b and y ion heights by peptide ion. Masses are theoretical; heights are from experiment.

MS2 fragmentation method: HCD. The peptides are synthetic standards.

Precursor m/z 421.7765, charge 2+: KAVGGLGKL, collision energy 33
132.102 29 y1+
200.139 43 b2+
244.166 7 y5++
260.197 64 y2+
299.208 86 b3+
317.218 71 y3+
356.229 50 b4+
413.251 57 b5+
430.302 14 y4+
487.324 21 y5+
526.335 64 b6+
544.345 93 y6+
583.356 57 b7+
643.414 100 y7+
711.451 21 b8+
714.451 79 y8+

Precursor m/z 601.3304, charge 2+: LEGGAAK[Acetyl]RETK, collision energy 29
147.113 9 y1+
243.134 30 b2+
248.160 22 y2+
300.155 4 b3+
357.177 2 b4+
377.203 1 y3+
423.246 2 y7++
428.214 2 b5+
451.756 7 y8++
480.267 100 y9++
528.278 3 b10++
533.304 7 y4+
544.788 48 y10++
703.410 7 y5+
774.447 16 y6+
825.458 2 b8+
845.484 7 y7+
902.505 7 y8+
954.500 17 b9+
959.527 64 y9+
1055.548 8 b10+
1088.569 8 y10+

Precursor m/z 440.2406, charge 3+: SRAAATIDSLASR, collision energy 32
158.092 5 b3++
175.119 18 y1+
223.640 2 y4++
244.140 3 b2+
262.151 14 y2+
279.653 3 b6++
315.178 6 b3+
333.188 78 y3+
386.215 9 b4+
393.709 1 b8++
446.272 31 y4+
457.252 30 b5+
533.304 69 y5+
558.299 100 b6+
648.331 95 y6+
671.383 15 b7+
761.415 7 y7+
786.410 19 b8+
873.442 10 b9+

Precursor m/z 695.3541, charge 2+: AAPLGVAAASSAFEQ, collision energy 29
143.081 3 b2+
147.076 100 y1+
240.134 13 b3+
276.119 29 y2+
353.218 6 b4+
410.240 14 b5+
423.187 23 y3+
494.225 9 y4+
509.308 55 b6+
580.345 38 b7+
581.257 6 y5+
651.382 30 b8+
668.289 11 y6+
722.420 23 b9+
739.326 9 y7+
809.452 8 b10+
810.363 4 y8+
881.400 10 y9+
896.484 4 b11+
967.521 7 b12+
1037.490 2 y11+
1114.589 7 b13+
1243.632 5 b14+

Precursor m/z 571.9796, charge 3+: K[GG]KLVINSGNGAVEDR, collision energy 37
175.119 65 y1+
259.632 3 y4++
290.146 51 y2+
371.240 17 b2+
419.188 59 y3+
484.324 21 b3+
518.257 97 y4+
563.322 6 b10++
583.393 84 b4+
589.294 34 y5+
646.315 100 y6+
696.477 45 b5+
760.358 48 y7+
810.520 14 b6+
817.380 47 y8+
904.412 37 y9+
954.573 5 b8+
1018.455 17 y10+

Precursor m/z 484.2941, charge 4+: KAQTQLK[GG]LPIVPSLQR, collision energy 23
300.677 80 y5++
303.178 1 y2+
328.198 2 b3+
350.211 4 y6++
374.893 2 b9+++
416.262 4 y3+
503.294 12 y4+
513.309 6 b8++
557.304 4 b5+
561.835 8 b9++
600.346 90 y5+
618.377 100 b10++
667.911 38 b11++
670.388 8 b6+
699.415 3 y6+
909.552 1 y8+
912.526 2 b7+
1025.610 5 b8+

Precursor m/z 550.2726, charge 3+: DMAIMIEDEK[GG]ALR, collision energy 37
175.119 25 y1+
247.075 62 b2+
288.203 17 y2+
318.112 32 b3+
359.240 24 y3+
423.227 2 y6++
431.196 4 b4+
544.291 7 y8++
562.236 2 b5+
601.378 22 y4+
730.421 32 y5+
845.448 57 y6+
974.490 100 y7+
1087.574 53 y8+
1218.615 30 y9+

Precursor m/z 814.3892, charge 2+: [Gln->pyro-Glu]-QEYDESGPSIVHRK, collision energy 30
147.113 7 y1+
241.082 6 b2+
303.214 41 y2+
404.145 26 b3+
418.759 18 y7++
440.273 87 y3+
447.269 28 y8++
490.785 52 y9++
519.172 65 b4+
539.341 96 y4+
555.307 92 y10++
612.820 28 y11++
648.215 34 b5+
652.425 17 y5+
694.352 30 y12++
735.247 19 b6+
739.457 11 y6+
741.336 25 b13++
792.268 6 b7+
836.510 75 y7+
893.532 100 y8+
980.564 83 y9+
1109.606 14 y10+
1224.633 14 y11+
1325.564 13 b12+

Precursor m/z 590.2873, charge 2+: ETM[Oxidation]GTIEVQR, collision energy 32
175.119 17 y1+
231.098 3 b2+
303.178 20 y2+
322.690 1 y5++
378.133 2 b3+
402.246 35 y3+
475.242 2 y8++
525.766 2 y9++
531.289 67 y4+
644.373 68 y5+
745.420 29 y6+
802.442 100 y7+
949.477 12 y8+

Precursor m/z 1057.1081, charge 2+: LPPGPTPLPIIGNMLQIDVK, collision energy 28
147.113 3 y1+
211.144 13 b2+
246.181 11 y2+
308.197 1 b3+
361.208 5 y3+
365.218 3 b4+
474.292 4 y4+
563.319 6 b6+
602.351 2 y5+
660.372 4 b7+
773.456 10 b8+
870.508 3 b9+
875.003 1 y16++
952.040 24 y18++
983.592 5 b10+
1000.566 100 y19++
1017.540 5 y9+
1096.677 4 b11+
1130.624 1 y10+
1340.761 12 y12+
1398.781 3 b14+
1511.865 1 b15+
1550.897 6 y14+